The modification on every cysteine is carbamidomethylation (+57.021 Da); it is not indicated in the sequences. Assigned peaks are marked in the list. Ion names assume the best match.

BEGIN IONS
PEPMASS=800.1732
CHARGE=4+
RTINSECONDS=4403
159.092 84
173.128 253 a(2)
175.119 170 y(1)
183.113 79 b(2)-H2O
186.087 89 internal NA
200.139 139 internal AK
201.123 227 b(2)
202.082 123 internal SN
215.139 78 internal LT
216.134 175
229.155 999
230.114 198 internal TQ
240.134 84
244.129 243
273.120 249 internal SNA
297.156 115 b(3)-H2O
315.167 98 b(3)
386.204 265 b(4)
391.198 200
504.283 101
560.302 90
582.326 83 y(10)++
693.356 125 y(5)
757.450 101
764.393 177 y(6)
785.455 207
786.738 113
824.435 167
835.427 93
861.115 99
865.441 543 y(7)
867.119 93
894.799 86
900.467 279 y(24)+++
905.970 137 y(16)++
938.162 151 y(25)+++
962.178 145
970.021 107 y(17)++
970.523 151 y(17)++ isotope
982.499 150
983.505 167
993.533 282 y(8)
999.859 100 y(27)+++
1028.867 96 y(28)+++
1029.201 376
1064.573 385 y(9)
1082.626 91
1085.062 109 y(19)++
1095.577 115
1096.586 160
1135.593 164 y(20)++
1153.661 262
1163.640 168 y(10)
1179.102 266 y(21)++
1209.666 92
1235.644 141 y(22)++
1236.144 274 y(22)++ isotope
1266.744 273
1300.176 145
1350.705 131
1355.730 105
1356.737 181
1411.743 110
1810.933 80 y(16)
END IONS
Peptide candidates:
* ISNALTQLSTTEKGNVETFVAKTAEIFER (confidence 99%)
Theoretical neutral mass: 3196.6616 Da
Precursor error: +0.7 ppm
Explained intensity: 52%
Cleavages seen: 18 of 28
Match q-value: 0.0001
Source protein: Sorting nexin 6, isoform B (Snx6, M9NDI3)
Measured neutral mass: 3196.664 Da

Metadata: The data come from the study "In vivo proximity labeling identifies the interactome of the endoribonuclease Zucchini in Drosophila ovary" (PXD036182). The material is from Drosophila melanogaster. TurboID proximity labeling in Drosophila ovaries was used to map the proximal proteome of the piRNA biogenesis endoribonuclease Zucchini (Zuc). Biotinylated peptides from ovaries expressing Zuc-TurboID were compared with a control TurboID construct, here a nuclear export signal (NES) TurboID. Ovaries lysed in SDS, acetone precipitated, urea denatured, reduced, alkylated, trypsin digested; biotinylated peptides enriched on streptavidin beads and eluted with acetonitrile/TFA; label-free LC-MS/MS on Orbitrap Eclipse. Sample conditions: material: ovary; genotype: transgenic Zucchini-TurboID; treatment: bait: Zucchini-TurboID; extract: streptavidin-enriched biotinylated peptides. The proteins had been digested by trypsin. Instrument used: Orbitrap Eclipse. Fragmentation used: HCD.